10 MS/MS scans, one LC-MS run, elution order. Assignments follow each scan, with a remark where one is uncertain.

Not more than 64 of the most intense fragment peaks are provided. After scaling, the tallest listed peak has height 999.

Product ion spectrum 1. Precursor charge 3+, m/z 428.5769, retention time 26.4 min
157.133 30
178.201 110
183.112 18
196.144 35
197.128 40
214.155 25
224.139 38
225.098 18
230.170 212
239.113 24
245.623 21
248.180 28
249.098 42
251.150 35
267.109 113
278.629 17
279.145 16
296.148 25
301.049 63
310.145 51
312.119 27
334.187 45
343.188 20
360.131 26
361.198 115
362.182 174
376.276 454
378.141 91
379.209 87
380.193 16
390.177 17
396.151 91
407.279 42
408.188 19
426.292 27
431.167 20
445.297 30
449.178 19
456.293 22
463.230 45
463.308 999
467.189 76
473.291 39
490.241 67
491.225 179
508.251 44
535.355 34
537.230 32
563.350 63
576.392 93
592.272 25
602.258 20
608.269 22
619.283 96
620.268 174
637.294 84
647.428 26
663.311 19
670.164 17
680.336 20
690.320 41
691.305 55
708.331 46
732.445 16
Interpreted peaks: 376.28 y1 +K[TMT6plex], 463.31 y2 +S, 576.39 y3 +L, 647.43 y4 +A, 379.21 b3 +QIH, 508.25 b4 +E, 637.29 b5 +E, 708.33 b6 +A, 445.30 y2-H2O, 224.14 b2-H2O, 361.20 b3-H2O, 362.18 b3-NH3, 490.24 b4-H2O, 491.23 b4-NH3, 245.62 b4-H2O²⁺, 619.28 b5-H2O, 620.27 b5-NH3, 310.15 b5-H2O²⁺, 690.32 b6-H2O, 691.31 b6-NH3, 214.16 a2, 680.34 a6, 239.11 HE-CO internal, 249.10 HE-H2O internal, 251.15 IH internal, 267.11 HE internal, 378.14 HEE-H2O internal, 380.19 IHE internal, 396.15 HEE internal, 467.19 HEEA internal, 230.17 tag ion
Suggested sequence: QIHEEALSK[TMT6plex] (high)
Mods: a TMT 6/10/11-plex tag on K9
Intensity explained: 78%
Bonds covered: 6 of 8
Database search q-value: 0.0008
Measured neutral mass: 1282.709 Da
Residues whose order the peaks leave open: Q1-H3

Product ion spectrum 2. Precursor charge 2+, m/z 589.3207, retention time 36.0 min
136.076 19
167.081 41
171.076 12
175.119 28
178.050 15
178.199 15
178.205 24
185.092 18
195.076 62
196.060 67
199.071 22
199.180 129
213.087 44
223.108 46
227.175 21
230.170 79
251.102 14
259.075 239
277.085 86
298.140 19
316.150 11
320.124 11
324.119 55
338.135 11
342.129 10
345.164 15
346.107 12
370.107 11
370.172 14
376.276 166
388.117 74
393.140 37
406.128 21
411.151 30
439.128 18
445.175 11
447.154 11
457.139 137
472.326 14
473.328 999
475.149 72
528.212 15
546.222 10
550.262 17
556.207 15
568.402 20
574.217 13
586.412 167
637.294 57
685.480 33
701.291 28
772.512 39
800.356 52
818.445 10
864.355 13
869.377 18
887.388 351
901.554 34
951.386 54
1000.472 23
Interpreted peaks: 376.28 y1 +K[TMT6plex], 473.33 y2 +P, 586.41 y3 +I, 685.48 y4 +V, 772.51 y5 +S, 901.55 y6 +E, 277.09 b2 +EM[Oxidation], 406.13 b3 +E, 568.40 y3-H2O, 213.09 b2-CH4SO, 259.08 b2-H2O, 342.13 b3-CH4SO, 388.12 b3-H2O, 475.15 b4-H2O, 574.22 b5-H2O, 298.14 ESV-H2O internal, 316.15 ESV internal, 230.17 tag ion
Suggested sequence: EM[Oxidation]ESVIPK[TMT6plex] (high)
Mods: oxidation on M2 and a TMT 6/10/11-plex tag on K8
Intensity explained: 57%
Bonds covered: 6 of 7
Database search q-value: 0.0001
Measured neutral mass: 1176.627 Da
Residues whose order the peaks leave open: E1-M2

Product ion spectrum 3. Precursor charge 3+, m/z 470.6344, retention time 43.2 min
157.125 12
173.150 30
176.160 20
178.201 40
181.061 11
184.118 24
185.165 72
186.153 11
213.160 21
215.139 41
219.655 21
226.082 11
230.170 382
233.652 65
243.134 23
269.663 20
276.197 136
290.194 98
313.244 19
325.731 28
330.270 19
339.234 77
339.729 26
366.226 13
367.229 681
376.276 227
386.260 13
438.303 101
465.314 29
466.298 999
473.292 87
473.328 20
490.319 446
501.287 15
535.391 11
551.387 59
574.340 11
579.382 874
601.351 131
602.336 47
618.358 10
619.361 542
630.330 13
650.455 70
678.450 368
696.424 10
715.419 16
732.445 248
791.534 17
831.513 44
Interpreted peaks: 376.28 y1 +K[TMT6plex], 490.32 y2 +N, 619.36 y3 +E, 732.45 y4 +I, 831.51 y5 +V, 367.23 b1 +[TMT6plex]-H, 184.12 b1²⁺, 466.30 b2 +V, 233.65 b2²⁺, 579.38 b3 +L, 290.19 b3²⁺, 678.45 b4 +V, 339.73 b4²⁺, 791.53 b5 +I, 473.29 y2-NH3, 601.35 y3-H2O, 602.34 y3-NH3, 715.42 y4-NH3, 339.23 a1, 438.30 a2, 551.39 a3, 650.46 a4, 185.17 VL-CO internal, 213.16 VL internal, 215.14 IE-CO internal, 243.13 IE internal, 230.17 tag ion
Suggested sequence: [TMT6plex]-HVLVIENK[TMT6plex] (high)
Mods: a TMT 6/10/11-plex tag on the N-terminus and a TMT 6/10/11-plex tag on K8
Intensity explained: 92%
Bonds covered: 7 of 7
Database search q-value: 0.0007
Measured neutral mass: 1408.881 Da
Cleavage: one end was not made by the enzyme
Residues whose order the peaks leave open: none

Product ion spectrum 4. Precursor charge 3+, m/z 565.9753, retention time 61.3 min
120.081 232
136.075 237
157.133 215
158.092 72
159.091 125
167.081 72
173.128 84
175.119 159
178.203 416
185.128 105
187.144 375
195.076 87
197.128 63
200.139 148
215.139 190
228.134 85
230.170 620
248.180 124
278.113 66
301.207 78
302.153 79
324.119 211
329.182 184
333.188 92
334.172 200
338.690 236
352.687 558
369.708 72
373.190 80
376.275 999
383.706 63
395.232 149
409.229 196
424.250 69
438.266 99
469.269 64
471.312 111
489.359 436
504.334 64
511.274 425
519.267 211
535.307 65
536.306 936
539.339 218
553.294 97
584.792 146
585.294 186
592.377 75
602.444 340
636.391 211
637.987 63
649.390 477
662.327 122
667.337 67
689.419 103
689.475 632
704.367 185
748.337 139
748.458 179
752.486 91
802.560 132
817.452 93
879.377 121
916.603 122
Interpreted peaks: 376.28 y1 +K[TMT6plex], 536.31 y2 +C[Carbamidomethyl], 649.39 y3 +L, 748.46 y4 +V, 185.13 b2 +AL, 373.19 b4 +MG, 157.13 a2, 302.15 LMG internal, 136.08 immonium Y, 230.17 tag ion
Suggested sequence: ALMGLYNGQVLC[Carbamidomethyl]K[TMT6plex] (high)
Mods: carbamidomethylation on C12 and a TMT 6/10/11-plex tag on K13
Intensity explained: 30%
Bonds covered: 6 of 12
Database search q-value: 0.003
Measured neutral mass: 1694.904 Da
Residues whose order the peaks leave open: A1-L2, M3-G4, L5-Q9

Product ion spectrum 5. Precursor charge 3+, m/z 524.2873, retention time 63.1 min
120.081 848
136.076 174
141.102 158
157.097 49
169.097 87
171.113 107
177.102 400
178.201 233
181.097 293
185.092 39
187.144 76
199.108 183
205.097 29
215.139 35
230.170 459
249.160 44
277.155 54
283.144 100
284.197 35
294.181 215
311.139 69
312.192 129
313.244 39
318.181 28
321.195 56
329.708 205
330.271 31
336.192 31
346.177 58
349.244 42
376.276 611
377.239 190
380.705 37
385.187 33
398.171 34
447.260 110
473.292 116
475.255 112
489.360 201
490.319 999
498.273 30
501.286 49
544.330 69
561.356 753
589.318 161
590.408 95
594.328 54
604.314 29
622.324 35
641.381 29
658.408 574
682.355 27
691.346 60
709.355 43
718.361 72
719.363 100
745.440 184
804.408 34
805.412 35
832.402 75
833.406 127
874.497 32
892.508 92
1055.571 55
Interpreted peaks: 376.28 y1 +K[TMT6plex], 490.32 y2 +N, 561.36 y3 +A, 658.41 y4 +P, 329.71 y4²⁺, 745.44 y5 +S, 892.51 y6 +F, 1055.57 y7 +Y, 205.10 b2 +GF, 473.29 y2-NH3, 544.33 y3-NH3, 641.38 y4-NH3, 321.20 y4-NH3²⁺, 874.50 y6-H2O, 385.19 b4-H2O, 498.27 b5-H2O, 177.10 a2, 141.10 PA-CO internal, 157.10 SP-CO internal, 169.10 PA internal, 171.11 PT-CO internal, 181.10 PT-H2O internal, 185.09 SP internal, 187.14 TI-CO internal, 199.11 PT internal, 215.14 TI internal, 249.16 IY-CO internal, 277.16 IY internal, 283.14 YF-CO internal, 294.18 PTI-H2O internal, 311.14 YF internal, 312.19 PTI internal, 346.18 FPT internal, 398.17 YFS internal, 475.26 PTIY internal, 622.32 PTIYF internal, 709.36 PTIYFS internal, 120.08 immonium F, 136.08 immonium Y, 230.17 tag ion
Suggested sequence: GFPTIYFSPANK[TMT6plex] (high)
Mods: a TMT 6/10/11-plex tag on K12
Intensity explained: 80%
Bonds covered: 8 of 11
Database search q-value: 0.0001
Measured neutral mass: 1569.840 Da
Residues whose order the peaks leave open: G1-F2, P3-I5

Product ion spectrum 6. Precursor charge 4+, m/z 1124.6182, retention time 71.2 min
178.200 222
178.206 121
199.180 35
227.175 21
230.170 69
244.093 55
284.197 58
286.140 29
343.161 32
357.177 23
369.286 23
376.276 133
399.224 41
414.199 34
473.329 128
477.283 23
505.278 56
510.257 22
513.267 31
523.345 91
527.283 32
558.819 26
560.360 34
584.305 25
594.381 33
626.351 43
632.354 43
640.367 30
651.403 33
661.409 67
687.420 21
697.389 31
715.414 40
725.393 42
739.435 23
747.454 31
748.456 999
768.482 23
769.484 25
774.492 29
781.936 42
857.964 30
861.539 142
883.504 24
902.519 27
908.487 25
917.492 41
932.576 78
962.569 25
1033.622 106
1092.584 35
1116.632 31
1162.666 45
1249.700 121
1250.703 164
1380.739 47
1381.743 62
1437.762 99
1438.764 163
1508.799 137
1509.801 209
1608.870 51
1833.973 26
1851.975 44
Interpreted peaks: 376.28 y1 +K[TMT6plex], 473.33 y2 +P, 560.36 y3 +S, 661.41 y4 +T, 774.49 y5 +I, 962.57 y7 +ST, 1116.63 b6, 558.82 b6²⁺, 632.35 b7²⁺ +F, 725.39 b8²⁺ +W, 781.94 b9²⁺ +L, 1851.98 b12 +STT, 1833.97 b12-H2O, 917.49 b12-H2O²⁺, 230.17 tag ion
Suggested sequence: [TMT6plex]-K[TMT6plex]GEDLDFWLSTTPPPAAAPIPAPSTEELAASTITSPK[TMT6plex] as its M+1 isotope (fairly high)
Mods: a TMT 6/10/11-plex tag on the N-terminus, a TMT 6/10/11-plex tag on K1 and a TMT 6/10/11-plex tag on K37
Intensity explained: 17%
Bonds covered: 11 of 36
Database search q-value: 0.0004
Measured neutral mass: 4494.444 Da (M+1 peak)
Residues whose order the peaks leave open: K1-D6, S10-T12, P13-A30, S31-T32

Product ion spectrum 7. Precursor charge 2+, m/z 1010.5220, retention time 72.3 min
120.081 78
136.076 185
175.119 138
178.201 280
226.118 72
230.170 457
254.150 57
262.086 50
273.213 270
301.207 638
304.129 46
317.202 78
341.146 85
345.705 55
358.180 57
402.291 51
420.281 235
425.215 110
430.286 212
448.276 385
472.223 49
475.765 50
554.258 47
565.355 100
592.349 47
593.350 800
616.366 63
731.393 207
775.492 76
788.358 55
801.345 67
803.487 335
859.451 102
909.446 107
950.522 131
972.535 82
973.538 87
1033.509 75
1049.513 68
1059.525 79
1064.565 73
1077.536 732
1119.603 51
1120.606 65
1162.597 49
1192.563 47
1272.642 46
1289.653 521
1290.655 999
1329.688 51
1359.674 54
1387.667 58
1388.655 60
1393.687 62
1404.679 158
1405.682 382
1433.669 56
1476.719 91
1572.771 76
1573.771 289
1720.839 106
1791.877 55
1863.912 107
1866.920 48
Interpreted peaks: 175.12 y1 +R, 425.22 y3 +YS, 554.26 y4 +E, 788.36 y6 +AY, 1289.65 y11, 1404.68 y12 +N[Deamidated], 1572.77 y14 +PA, 301.21 b1 +[TMT6plex]-A, 448.28 b2 +F, 616.37 b4 +PA, 731.39 b5 +N[Deamidated], 859.45 b7 +GA, 972.54 b8 +L, 1119.60 b9 +F, 273.21 a1, 420.28 a2, 341.15 PAN[Deamidated]G internal, 120.08 immonium F, 136.08 immonium Y, 230.17 tag ion, 973.54 b8 M+1, 1120.61 b9 M+1
Suggested sequence: [TMT6plex]-AFPAN[Deamidated]GALFLAYEYSR (high)
Mods: a TMT 6/10/11-plex tag on the N-terminus and deamidation on N5
Intensity explained: 39%
Bonds covered: 11 of 15
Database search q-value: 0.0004
Measured neutral mass: 2019.029 Da
Residues whose order the peaks leave open: P3-A4, G6-A7, A11-Y12, Y14-S15

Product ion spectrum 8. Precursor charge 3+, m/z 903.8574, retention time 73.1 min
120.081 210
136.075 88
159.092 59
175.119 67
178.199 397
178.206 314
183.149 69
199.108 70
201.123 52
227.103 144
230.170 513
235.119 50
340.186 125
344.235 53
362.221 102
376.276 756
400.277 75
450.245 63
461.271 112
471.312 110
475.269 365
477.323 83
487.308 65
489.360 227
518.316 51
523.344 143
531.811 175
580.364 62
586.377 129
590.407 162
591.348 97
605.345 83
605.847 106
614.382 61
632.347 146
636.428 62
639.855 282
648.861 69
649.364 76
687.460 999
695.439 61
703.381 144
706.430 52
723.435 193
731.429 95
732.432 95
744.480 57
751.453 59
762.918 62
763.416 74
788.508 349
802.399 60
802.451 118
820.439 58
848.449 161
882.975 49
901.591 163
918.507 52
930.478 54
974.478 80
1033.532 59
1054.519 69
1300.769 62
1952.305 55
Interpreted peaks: -
Suggested sequence: unassigned
Measured neutral mass: 2708.550 Da

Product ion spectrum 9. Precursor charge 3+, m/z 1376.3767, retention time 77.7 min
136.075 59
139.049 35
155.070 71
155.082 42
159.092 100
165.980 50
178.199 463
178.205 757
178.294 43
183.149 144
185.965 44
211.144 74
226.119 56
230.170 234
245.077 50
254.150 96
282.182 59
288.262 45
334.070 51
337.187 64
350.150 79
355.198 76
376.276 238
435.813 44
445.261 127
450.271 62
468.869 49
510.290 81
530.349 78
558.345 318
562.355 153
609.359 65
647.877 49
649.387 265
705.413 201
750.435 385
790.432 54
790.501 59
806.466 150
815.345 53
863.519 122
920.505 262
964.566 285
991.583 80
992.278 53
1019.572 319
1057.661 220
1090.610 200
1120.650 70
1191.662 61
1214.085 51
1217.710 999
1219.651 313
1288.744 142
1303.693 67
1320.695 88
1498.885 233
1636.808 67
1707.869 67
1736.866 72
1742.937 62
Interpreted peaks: 376.28 y1 +K[TMT6plex], 562.36 y2 +W, 649.39 y3 +S, 750.44 y4 +T, 863.52 y5 +I, 964.57 y6 +T, 1120.65 y8 +GV, 1217.71 y9 +P, 609.36 y9²⁺, 1288.74 y10 +A, 1498.89 y12 +PL, 445.26 b2 +[TMT6plex]-NT, 558.35 b3 +I, 705.41 b4 +F, 806.47 b5 +T, 920.51 b6 +N, 1019.57 b7 +V, 1090.61 b8 +A, 1219.65 b9 +E, 1320.70 b10 +T, 1636.81 b14, 530.35 a3, 991.58 a7, 1191.66 a9, 155.08 PG internal, 183.15 PL-CO internal, 211.14 PL internal, 226.12 APG internal, 245.08 DE internal, 254.15 PGV internal, 282.18 PLA internal, 350.15 YW internal, 355.20 PGVT internal, 136.08 immonium Y, 159.09 immonium W, 230.17 tag ion
Suggested sequence: [TMT6plex]-NTIFTNVAETSDGGVYWEGIDEPLAPGVTITSWK[TMT6plex] as its M+1 isotope (high)
Mods: a TMT 6/10/11-plex tag on the N-terminus and a TMT 6/10/11-plex tag on K34
Intensity explained: 70%
Bonds covered: 20 of 33
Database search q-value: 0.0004
Measured neutral mass: 4126.108 Da (M+1 peak)
Residues whose order the peaks leave open: N1-T2, S11-G14, V15-E22, P23-L24, G27-V28

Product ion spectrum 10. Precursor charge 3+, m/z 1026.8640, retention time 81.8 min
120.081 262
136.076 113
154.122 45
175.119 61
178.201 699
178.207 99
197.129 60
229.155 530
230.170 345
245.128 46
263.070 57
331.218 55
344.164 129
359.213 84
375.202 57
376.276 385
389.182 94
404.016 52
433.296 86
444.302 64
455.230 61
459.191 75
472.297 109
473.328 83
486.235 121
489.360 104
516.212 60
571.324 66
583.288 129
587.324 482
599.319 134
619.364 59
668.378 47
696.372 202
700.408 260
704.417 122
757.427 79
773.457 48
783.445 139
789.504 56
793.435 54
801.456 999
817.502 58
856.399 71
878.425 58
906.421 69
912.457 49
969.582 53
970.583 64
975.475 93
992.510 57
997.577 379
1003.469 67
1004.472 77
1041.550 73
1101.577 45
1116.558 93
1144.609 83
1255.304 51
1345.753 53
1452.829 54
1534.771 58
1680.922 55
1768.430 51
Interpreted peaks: 229.16 y2 +PL, 359.21 b1 +[TMT6plex]-E, 472.30 b2 +I, 587.32 b3 +D, 700.41 b4 +I, 801.46 b5 +T, 997.58 b7 +PV, 1144.61 b8 +M[Oxidation], 1534.77 b12, 783.45 b5-H2O, 331.22 a1, 444.30 a2, 773.46 a5, 969.58 a7, 197.13 PV internal, 263.07 M[Oxidation]N[Deamidated] internal, 344.16 PVM[Oxidation] internal, 389.18 PYQ internal, 455.23 PPPY internal, 459.19 PVM[Oxidation]N[Deamidated] internal, 486.24 PPYQ internal, 516.21 PVM[Oxidation]N[Deamidated]G internal, 583.29 PPPYQ internal, 599.32 PPYQL internal, 696.37 PPPYQL internal, 120.08 immonium F, 136.08 immonium Y, 230.17 tag ion, 970.58 a7 M+1
Suggested sequence: [TMT6plex]-EIDITPVM[Oxidation]N[Deamidated]GFASLPPPYQLC[Carbamidomethyl]FIPL (medium)
Measured neutral mass: 3077.570 Da

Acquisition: Sample organism: Mus musculus. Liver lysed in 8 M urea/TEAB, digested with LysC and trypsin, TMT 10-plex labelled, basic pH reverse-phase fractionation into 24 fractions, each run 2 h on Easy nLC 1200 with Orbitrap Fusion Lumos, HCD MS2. The sample: run type: fraction series; material: liver; genotype: Hlcs floxed; time: 24 h fasted; tmt mix: eGFP-injected control and iCre-injected Hlcs liver knockout; fraction: 8. The sample was digested using trypsin. Which instrument and fragmentation? Orbitrap Fusion Lumos and HCD.